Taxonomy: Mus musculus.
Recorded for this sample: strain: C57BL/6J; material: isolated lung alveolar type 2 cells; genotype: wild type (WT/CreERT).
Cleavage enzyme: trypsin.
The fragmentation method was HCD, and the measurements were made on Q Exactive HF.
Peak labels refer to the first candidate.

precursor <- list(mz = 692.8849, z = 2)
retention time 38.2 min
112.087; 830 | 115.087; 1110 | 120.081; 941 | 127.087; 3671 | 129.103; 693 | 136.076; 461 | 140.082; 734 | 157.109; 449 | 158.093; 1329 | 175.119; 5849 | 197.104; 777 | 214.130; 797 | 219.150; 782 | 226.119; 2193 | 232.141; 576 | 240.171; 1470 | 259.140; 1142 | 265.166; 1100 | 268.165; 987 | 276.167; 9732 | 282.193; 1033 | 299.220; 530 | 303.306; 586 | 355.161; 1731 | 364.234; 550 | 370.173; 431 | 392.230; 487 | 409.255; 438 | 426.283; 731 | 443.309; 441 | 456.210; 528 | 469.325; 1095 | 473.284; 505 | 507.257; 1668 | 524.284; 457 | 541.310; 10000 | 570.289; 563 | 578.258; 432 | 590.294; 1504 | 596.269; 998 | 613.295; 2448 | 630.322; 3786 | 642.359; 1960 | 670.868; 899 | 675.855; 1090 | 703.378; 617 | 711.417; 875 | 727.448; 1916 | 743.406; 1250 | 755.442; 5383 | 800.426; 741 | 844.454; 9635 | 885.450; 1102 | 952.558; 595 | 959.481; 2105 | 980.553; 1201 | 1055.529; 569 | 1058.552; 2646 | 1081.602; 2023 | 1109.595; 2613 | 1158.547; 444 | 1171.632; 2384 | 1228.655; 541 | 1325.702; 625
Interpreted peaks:
| m/z | ion |
|---|---|
| 112.087 | Imm-R-NH3 |
| 157.109 | y1-H2O |
| 158.093 | y1-NH3 |
| 175.119 | y1 |
| 214.130 | b1 |
| 226.119 | int PQ |
| 259.140 | y2-NH3 |
| 276.167 | y2 |
| 299.220 | a2 |
| 355.161 | int PQE |
| 409.255 | b3-NH3 |
| 426.283 | b3 |
| 456.210 | int PQET |
| 524.284 | b4-NH3 |
| 541.310 | b4 |
| 613.295 | y5-NH3 |
| 630.322 | y5 |
| 642.359 | b5 |
| 727.448 | a6 |
| 743.406 | y6 |
| 755.442 | b6 |
| 844.454 | y7 |
| 952.558 | a8 |
| 959.481 | y8 |
| 980.553 | b8 |
| 1058.552 | y9 |
| 1081.602 | a9 |
| 1109.595 | b9 |
| 1171.632 | y10 |
Assignment: [+57.0215]-RLVDTLPQETR - high, 90%
Chemical formula: C58H101N19O20; Theoretical neutral mass: 1383.7470 Da; Intensity explained: 71%; Backbone bonds with an ion: 9 of 10; From protein: Uteroglobin (Scgb1a1, Q06318); Position in protein: 64-74; Neutral mass: 1383.755 Da; Order taken from the database: P7-Q8